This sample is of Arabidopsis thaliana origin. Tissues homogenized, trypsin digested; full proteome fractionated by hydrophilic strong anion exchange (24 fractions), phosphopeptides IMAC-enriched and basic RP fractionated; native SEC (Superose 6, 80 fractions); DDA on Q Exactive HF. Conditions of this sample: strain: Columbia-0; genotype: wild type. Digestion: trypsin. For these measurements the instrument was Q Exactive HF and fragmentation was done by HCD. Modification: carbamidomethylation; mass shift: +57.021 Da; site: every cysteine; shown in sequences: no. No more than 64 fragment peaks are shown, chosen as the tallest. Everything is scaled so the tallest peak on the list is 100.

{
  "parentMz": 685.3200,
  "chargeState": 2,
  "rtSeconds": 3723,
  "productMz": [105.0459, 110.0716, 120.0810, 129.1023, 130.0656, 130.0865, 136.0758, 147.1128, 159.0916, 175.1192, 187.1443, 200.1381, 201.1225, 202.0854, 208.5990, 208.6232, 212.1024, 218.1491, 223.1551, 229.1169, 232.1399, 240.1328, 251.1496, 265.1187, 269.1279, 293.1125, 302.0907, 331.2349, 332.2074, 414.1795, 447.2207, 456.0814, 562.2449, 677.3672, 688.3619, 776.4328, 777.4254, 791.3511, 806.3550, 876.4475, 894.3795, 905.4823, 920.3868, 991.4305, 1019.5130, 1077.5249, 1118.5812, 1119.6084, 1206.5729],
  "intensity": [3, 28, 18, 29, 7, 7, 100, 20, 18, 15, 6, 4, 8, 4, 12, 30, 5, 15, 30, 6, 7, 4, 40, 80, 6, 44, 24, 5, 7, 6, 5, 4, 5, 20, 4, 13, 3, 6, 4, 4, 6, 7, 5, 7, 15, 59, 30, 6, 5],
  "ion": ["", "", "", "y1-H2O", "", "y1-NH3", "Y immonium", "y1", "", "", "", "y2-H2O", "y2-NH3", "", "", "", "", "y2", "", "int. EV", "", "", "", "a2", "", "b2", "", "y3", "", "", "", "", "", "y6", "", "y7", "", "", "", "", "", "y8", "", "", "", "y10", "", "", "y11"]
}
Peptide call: YEGDEVNMTLAK (confidence 99%)
Modified residues: none; Calculated monoisotopic mass: 1368.6231 Da; Precursor error: +1.7 ppm; Bonds covered: 8 of 11; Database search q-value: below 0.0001